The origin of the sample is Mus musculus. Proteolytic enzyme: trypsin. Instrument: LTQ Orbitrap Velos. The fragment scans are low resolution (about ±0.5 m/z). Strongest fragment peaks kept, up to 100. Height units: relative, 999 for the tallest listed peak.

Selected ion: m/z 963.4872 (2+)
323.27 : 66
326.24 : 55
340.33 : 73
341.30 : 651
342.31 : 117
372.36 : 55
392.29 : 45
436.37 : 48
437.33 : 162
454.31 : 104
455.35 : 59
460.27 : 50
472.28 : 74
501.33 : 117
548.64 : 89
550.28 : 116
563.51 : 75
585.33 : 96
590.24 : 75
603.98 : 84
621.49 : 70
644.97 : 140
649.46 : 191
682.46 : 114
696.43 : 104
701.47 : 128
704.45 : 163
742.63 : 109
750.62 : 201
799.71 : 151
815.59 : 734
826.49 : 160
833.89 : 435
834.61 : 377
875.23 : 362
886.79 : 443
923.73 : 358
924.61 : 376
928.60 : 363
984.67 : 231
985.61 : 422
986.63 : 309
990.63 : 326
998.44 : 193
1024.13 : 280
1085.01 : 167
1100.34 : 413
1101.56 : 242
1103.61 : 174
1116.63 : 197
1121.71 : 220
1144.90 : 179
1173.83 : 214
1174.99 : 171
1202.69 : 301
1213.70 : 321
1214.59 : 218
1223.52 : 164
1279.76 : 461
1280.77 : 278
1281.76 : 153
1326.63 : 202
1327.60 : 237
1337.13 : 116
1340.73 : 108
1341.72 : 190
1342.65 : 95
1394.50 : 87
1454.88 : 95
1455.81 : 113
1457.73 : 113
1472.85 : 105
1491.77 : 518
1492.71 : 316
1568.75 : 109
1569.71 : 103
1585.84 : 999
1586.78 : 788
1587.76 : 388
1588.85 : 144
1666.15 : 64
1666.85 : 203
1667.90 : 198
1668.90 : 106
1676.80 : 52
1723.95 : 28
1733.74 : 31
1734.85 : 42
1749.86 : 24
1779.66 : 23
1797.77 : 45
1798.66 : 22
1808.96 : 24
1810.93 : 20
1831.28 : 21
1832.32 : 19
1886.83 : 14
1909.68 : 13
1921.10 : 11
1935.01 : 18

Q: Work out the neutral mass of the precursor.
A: Applying (m/z − 1.00728) × 2 yields 1924.960 Da.

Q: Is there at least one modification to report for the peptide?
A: Negative.

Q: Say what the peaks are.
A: 1585.84 = b13, 1586.78 = b13 isotope, 341.30 = y3, 833.89 = y14^2, 985.61 = y8, 1213.70 = y10, 986.63 = y8 isotope, 1214.59 = y10 isotope, 1666.85 = y14, 1667.90 = y14 isotope, 1341.72 = y11 or b11, 826.49 = b7, 1568.75 = b13-17, 696.43 = b6-17, 454.31 = b4-18, 1569.71 = b13-17 isotope, 585.33 = y5 or b5, 1454.88 = y12, 472.28 = b4, 340.33 = b3-17, 323.27 = y3-18

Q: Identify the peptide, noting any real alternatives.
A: KMPDLQLDWTLEDPPK
Confidence in the match: 0.99

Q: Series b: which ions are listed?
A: b4, b7 and b13.

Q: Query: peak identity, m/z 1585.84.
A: m/z: 1585.84 | Ion: b13 | Description: the first 13 residues (KMPDLQLDWTLED), charge 1+

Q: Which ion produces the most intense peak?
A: Peak at m/z 1585.84, assigned b13: the first 13 residues (KMPDLQLDWTLED), charge 1+.